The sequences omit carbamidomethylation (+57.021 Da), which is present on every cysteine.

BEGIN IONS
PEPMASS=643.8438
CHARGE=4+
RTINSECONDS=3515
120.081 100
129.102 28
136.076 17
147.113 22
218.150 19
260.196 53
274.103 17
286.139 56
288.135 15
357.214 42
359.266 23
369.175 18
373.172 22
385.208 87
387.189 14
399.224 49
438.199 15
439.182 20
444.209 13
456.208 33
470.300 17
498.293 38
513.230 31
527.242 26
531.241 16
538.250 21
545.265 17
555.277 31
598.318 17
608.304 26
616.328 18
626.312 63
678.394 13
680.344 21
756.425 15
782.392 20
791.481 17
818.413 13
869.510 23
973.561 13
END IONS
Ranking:
1. IGAIHSVIFAGFGSQAIADRVEDAK, 0.90
Calculated mass: 2571.3445 Da; Mass error: +0.6 ppm; Explained intensity: 23%; Backbone bonds with an ion: 6 of 24; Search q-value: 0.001
Interpreted peaks: immonium F at 120.081; y1-18 at 129.102; y1 at 147.113; y13(2+) at 680.344; y15(2+) at 782.392; y2 at 218.150; b8 at 791.481; b7 at 678.394; y4-18 at 444.209

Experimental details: The sample was digested using trypsin. Recorded with HCD fragmentation (instrument: Orbitrap Exploris 480).